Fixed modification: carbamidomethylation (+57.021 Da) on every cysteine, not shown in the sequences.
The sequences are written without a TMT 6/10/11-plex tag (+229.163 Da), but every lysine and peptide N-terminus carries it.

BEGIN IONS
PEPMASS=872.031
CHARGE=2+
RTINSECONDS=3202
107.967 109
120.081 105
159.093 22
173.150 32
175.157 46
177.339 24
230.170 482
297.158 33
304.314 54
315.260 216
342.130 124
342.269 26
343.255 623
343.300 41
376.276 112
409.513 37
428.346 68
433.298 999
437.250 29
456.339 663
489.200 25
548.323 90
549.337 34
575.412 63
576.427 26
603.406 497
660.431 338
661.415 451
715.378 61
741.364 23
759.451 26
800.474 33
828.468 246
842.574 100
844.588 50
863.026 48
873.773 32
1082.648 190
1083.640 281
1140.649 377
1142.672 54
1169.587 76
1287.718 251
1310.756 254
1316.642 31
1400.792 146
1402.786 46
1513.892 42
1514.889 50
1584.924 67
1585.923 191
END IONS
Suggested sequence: LLFGPLPDLDGK, very strong
Mods: only the fixed ones | Elemental formula: C77[13C]8H137N15[15N]2O21 | Calculated monoisotopic mass: 1742.0384 Da | Intensity explained: 75% | Bonds covered: 9 of 11 | Observed mass: 1742.047 Da
Fragment assignments:
* 120.081 = imm F
* 230.170 = intact tag
* 315.260 = a1
* 343.255 = b1
* 376.276 = y1
* 428.346 = a2
* 433.298 = y2
* 437.250 = y6++
* 456.339 = b2
* 548.323 = y3
* 575.412 = a3
* 603.406 = b3
* 660.431 = b4
* 661.415 = y4
* 863.026 = prec-H2O++
* 1082.648 = b8
* 1140.649 = y9
* 1287.718 = y10
* 1310.756 = b10
* 1400.792 = y11

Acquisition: Organism: Rattus norvegicus. Recorded for this sample: material: adenohypophysis; multiplexed conditions: negative control and GnRH (gonadorelin) treated. The protease used was trypsin. Instrument: Q Exactive HF (fragmentation by HCD).